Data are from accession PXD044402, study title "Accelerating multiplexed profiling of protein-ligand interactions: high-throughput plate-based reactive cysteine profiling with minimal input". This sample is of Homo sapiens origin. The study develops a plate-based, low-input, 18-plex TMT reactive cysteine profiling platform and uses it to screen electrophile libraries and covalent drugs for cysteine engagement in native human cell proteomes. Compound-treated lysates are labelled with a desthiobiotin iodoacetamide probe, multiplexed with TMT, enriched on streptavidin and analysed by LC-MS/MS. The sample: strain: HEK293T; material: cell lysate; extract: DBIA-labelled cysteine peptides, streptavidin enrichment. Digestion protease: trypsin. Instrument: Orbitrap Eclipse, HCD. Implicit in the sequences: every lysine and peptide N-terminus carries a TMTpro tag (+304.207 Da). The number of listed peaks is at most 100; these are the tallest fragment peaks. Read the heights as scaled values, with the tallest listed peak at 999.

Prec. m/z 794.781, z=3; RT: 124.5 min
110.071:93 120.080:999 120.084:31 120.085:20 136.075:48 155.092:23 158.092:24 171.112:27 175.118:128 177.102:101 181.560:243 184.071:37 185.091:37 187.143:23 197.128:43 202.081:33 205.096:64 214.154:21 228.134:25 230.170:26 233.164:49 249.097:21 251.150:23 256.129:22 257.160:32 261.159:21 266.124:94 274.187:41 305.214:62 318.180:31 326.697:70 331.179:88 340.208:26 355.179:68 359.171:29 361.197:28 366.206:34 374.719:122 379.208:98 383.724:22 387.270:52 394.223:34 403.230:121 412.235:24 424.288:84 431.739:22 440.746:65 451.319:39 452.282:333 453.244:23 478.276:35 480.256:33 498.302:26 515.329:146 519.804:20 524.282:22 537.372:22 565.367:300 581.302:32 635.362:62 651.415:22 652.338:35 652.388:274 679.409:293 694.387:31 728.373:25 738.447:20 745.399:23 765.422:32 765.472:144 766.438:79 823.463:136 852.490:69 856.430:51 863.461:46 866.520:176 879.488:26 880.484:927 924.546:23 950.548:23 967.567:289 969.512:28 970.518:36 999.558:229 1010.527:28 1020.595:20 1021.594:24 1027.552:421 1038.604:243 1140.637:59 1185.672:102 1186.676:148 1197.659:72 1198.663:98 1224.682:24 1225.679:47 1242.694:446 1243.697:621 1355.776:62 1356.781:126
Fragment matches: 175.118 -> y1 | 274.187 -> y2 | 387.270 -> y3 | 515.329 -> y4 | 652.388 -> y5 | 326.697 -> y5++ | 765.472 -> y6 | 866.520 -> y7 | 967.567 -> y8 | 1038.604 -> y9 | 519.804 -> y9++ | 1185.672 -> y10 | 1242.694 -> y11 | 1355.776 -> y12 | 452.282 -> b1 | 565.367 -> b2 | 679.409 -> b3 | 766.438 -> b4 | 823.463 -> b5 | 880.484 -> b6 | 1027.552 -> b7 | 1140.637 -> b8 | 1197.659 -> b9 | 158.092 -> y1-NH3 | 257.160 -> y2-NH3 | 498.302 -> y4-NH3 | 635.362 -> y5-NH3 | 950.548 -> y8-NH3 | 1020.595 -> y9-H2O | 1224.682 -> y11-H2O | 863.461 -> b6-NH3 | 1010.527 -> b7-NH3 | 424.288 -> a1 | 537.372 -> a2 | 651.415 -> a3 | 738.447 -> a4 | 852.490 -> a6 | 999.558 -> a7 | 171.112 -> int(IG) | 177.102 -> int(GF-CO) | 184.071 -> int(NS-H2O) | 202.081 -> int(NS) | 205.096 -> int(GF) | 228.134 -> int(LN) | 233.164 -> int(FI-CO) | 251.150 -> int(IH) | 261.159 -> int(FI) | 266.124 -> int(HQ) | 318.180 -> int(GFI) | 379.208 -> int(IHQ) | 453.244 -> int(TTIH) | 478.276 -> int(HQIV) | 480.256 -> int(TIHQ) | 110.071 -> imm H | 120.080 -> imm F | 305.214 -> cleaved tag | 1021.594 -> y9-H2O isotope | 1186.676 -> y10 isotope | 1198.663 -> b9 isotope | 1243.697 -> y11 isotope
Plausible peptides: {"FLNSGGFIGFATTIHQIVR": "confident"}
Elemental formula: C105[13C]7H173N27[15N]2O28
Calculated monoisotopic mass: 2381.3180 Da
Backbone bonds with an ion: 18 of 18
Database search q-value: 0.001
Taxon: Homo sapiens
Precursor neutral mass: 2381.321 Da